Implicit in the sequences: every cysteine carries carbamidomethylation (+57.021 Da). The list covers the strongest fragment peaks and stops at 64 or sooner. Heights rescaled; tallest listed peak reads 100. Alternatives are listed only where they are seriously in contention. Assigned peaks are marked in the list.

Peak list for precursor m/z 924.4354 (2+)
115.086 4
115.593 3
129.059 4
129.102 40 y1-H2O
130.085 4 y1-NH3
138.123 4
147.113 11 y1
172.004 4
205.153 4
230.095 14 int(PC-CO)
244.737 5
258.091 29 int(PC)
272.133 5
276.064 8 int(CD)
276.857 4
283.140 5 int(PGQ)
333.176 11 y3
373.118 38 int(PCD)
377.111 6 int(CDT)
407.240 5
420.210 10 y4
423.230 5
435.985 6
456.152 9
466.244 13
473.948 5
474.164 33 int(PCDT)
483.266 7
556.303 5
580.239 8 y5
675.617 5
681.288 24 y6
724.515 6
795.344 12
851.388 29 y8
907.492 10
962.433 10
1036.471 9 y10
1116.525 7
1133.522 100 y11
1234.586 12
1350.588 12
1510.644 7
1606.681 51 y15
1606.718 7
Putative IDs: {"KLPCDTPGQGLTCSGEK": "99%"}
Modifications: only the fixed ones
Elemental formula: C75H126N22O28S2
Explained intensity: 70%
Bond coverage: 9 of 16
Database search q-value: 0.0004
Precursor neutral mass: 1846.856 Da
Order taken from the database: K1-L2, P3-T6, G8-Q9, G10-L11, G15-E16

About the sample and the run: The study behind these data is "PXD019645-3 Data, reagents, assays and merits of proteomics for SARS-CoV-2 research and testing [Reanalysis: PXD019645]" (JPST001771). Recorded for this sample: material: cells. enzyme=trypsin. Note that the instrument was Orbitrap Fusion Lumos.